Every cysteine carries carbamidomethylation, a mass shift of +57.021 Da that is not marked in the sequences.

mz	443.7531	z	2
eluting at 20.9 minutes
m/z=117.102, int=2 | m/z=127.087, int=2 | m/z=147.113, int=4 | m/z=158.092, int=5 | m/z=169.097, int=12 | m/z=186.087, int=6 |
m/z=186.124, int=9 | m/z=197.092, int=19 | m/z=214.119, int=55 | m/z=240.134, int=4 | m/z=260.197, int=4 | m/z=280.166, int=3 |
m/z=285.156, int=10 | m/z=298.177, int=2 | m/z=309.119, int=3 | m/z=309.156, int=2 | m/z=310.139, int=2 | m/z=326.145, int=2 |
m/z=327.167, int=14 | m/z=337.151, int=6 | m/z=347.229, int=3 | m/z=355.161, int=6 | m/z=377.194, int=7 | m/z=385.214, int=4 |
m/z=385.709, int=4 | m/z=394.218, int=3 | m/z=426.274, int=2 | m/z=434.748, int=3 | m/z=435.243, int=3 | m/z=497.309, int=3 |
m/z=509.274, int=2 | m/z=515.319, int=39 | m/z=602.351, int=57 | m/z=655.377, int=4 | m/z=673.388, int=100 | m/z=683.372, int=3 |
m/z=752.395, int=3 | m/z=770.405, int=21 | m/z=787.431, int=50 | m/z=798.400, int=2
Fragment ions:
- y1, 147.113
- y2, 260.197
- y3, 347.229
- y5, 515.319
- y6, 602.351
- y7, 673.388
- y8, 787.431
- y8^2, 394.218
- b2, 214.119
- b3, 285.156
- y4-H2O, 426.274
- y5-H2O, 497.309
- y7-H2O, 655.377
- y8-NH3, 770.405
- y8-H2O^2, 385.214
- y8-NH3^2, 385.709
- b2-NH3, 197.092
- b4-NH3, 355.161
- a2, 186.124
- precursor-H2O^2, 434.748
- precursor-NH3^2, 435.243
- internal-NA-CO, 158.092
- internal-AP, 169.097
- internal-NA, 186.087
- internal-PSL-H2O, 280.166
- internal-PSL, 298.177
- internal-ASAP, 327.167
Likeliest peptide: VNASAPSLK (confidence 99%)
Modified residues: none | Monoisotopic mass: 885.4920 Da | Explained intensity: 92% | Backbone bonds with an ion: 7 of 8

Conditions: The sample: run type: standard. Fragmented using HCD. The sample consists of synthetic peptides.